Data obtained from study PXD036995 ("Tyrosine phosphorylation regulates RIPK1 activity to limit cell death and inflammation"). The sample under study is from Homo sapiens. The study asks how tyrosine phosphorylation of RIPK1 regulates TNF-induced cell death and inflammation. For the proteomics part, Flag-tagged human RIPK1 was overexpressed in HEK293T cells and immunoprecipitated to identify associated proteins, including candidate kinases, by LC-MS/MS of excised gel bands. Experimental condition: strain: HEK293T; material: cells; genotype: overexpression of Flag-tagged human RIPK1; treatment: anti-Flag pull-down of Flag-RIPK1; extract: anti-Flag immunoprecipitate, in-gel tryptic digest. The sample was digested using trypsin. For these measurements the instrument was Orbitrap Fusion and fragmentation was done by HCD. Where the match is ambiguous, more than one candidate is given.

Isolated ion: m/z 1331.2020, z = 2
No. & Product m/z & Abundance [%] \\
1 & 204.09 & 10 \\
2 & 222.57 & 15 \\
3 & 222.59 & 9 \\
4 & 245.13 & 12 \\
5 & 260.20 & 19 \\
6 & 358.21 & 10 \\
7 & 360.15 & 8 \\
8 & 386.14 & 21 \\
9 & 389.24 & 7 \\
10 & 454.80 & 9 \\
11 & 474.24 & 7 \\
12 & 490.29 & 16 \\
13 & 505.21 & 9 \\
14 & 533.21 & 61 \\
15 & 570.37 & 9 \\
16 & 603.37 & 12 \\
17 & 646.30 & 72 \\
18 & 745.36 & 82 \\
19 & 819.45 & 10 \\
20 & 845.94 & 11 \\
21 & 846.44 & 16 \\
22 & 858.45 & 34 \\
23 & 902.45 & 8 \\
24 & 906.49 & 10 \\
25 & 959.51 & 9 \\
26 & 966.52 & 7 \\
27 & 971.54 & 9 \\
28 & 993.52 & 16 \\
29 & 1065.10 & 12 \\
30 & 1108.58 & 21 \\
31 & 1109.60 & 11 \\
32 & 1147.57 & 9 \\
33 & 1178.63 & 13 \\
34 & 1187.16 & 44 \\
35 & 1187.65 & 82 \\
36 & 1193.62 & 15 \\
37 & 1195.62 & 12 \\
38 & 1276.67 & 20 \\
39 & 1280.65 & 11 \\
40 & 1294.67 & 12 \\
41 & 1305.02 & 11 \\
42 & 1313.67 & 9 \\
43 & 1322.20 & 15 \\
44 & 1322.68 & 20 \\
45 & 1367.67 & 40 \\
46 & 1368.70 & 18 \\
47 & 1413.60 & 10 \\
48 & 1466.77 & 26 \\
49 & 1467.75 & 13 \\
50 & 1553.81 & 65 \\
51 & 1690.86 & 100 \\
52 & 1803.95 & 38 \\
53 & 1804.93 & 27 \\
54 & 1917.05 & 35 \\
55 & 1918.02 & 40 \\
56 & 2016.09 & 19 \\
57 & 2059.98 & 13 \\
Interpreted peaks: y2 +LK (260.20), y3 +E (389.24), y4 +T (490.29), y5 +L (603.37), y7 +SE (819.45), y8 +S (906.49), y9 +S (993.52), y11 +SL (1193.62), y12 +S (1280.65), y13 +S (1367.67), y14 +V (1466.77), y15 +S (1553.81), y16 +H (1690.86), y16²⁺ (845.94), y17 +L (1803.95), y18 +L (1917.05), y19 +V (2016.09), y20²⁺ +L (1065.10), y22²⁺ +PF (1187.16), b3 +(+42.01)-MDP (386.14), b4 +F (533.21), b5 +L (646.30), b6 +V (745.36), b7 +L (858.45), b8 +L (971.54), b9 +H (1108.58), b10 +S (1195.62), b11 +V (1294.67), y22-NH3²⁺ (1178.63), b11-H2O (1276.67), parent-H2O²⁺ (1322.20), parent-NH3²⁺ (1322.68), internal PF (245.13), internal PFL (358.21), internal PFLVL (570.37), y16²⁺ iso1 (846.44), y22²⁺ iso1 (1187.65)
Putative IDs:
#1 (+42.01)-MDPFLVLLHSVSSSLSSSELTELK	0.99
Theoretical neutral mass: 2660.3619 Da
Cleavages seen: 19 of 23
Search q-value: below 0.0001
Species: Homo sapiens